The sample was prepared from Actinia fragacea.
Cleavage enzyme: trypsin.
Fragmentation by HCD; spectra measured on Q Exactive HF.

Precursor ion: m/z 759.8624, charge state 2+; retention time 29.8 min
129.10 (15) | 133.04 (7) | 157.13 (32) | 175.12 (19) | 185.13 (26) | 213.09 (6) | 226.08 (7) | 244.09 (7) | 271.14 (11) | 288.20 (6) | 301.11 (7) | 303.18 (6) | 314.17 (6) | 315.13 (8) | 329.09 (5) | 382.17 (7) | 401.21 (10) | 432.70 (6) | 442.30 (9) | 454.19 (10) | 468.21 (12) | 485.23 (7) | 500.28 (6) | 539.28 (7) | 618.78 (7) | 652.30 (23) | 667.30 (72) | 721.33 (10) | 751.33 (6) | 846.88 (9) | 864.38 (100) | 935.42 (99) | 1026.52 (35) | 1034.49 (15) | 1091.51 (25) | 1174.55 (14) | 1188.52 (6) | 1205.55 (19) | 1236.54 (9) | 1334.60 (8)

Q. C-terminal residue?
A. Arginine, R.

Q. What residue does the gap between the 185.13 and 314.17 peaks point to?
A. The gap is 129.04, which matches glutamate (E), residue mass 129.04.

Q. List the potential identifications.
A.
#1 ALENGVAPDNAYER	high, 99%

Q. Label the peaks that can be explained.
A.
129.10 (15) unassigned | 133.04 (7) unassigned | 157.13 (32) a2 | 175.12 (19) y1 | 185.13 (26) b2 | 213.09 (6) internal-PD | 226.08 (7) internal-EN-H2O | 244.09 (7) internal-EN | 271.14 (11) internal-NGV | 288.20 (6) unassigned | 301.11 (7) internal-ENG | 303.18 (6) unassigned | 314.17 (6) b3 | 315.13 (8) unassigned | 329.09 (5) unassigned | 382.17 (7) unassigned | 401.21 (10) unassigned | 432.70 (6) y7 2+ | 442.30 (9) unassigned | 454.19 (10) unassigned | 468.21 (12) y8 2+ | 485.23 (7) b5 | 500.28 (6) unassigned | 539.28 (7) unassigned | 618.78 (7) unassigned | 652.30 (23) y5 | 667.30 (72) unassigned | 721.33 (10) unassigned | 751.33 (6) unassigned | 846.88 (9) unassigned | 864.38 (100) y7 | 935.42 (99) y8 | 1026.52 (35) unassigned | 1034.49 (15) y9 | 1091.51 (25) y10 | 1174.55 (14) unassigned | 1188.52 (6) y11-NH3 | 1205.55 (19) y11 | 1236.54 (9) unassigned | 1334.60 (8) y12